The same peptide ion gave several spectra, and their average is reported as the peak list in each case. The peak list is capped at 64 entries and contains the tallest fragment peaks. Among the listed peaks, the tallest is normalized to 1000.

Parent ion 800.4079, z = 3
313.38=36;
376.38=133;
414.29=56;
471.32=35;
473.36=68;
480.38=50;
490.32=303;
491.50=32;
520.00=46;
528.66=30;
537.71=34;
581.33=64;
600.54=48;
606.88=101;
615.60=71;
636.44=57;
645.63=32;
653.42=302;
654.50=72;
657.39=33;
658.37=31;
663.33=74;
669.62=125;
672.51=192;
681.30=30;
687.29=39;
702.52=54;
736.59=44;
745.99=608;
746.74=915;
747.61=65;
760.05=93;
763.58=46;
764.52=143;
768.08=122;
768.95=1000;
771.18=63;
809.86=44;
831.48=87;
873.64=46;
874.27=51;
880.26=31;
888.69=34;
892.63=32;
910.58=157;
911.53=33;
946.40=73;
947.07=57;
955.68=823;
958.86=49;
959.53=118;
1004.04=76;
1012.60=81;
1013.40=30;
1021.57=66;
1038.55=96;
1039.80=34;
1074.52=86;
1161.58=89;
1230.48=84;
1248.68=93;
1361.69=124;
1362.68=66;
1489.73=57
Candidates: {"[TMT6plex]-AIGSGSEGADSSLQEQYNK[TMT6plex]": 0.99}
Modified residues: a TMT 6/10/11-plex tag on the N-terminus and a TMT 6/10/11-plex tag on K19 | Intensity explained: 48% | Stretches of unproven order: A1-I2, S4-S6, G8-A9
Fragment annotation:
  376.38 y1
  414.29 b2
  471.32 b3
  473.36 y2-NH3
  480.38 b9(2+)
  490.32 y2
  491.50 y2 isotope
  537.71 b10(2+)
  581.33 b11(2+)
  636.44 y3-NH3
  653.42 y3
  654.50 y3 isotope
  663.33 y9(2+)
  672.51 b13-H2O(2+)
  681.30 b13(2+)
  702.52 b6
  736.59 b14-H2O(2+)
  764.52 y4-NH3
  809.86 b15(2+)
  831.48 b7
  910.58 y5
  911.53 y5 isotope
  955.68 b17(2+)
  959.53 b9
  1012.60 b18(2+)
  1021.57 y6-NH3
  1038.55 y6
  1074.52 b10
  1161.58 b11
  1248.68 b12
  1361.69 b13
  1362.68 b13 isotope
  1489.73 b14

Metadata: Species: Zea mays. The method of fragmentation was CID. Expect fragment mass errors of up to 0.5 m/z.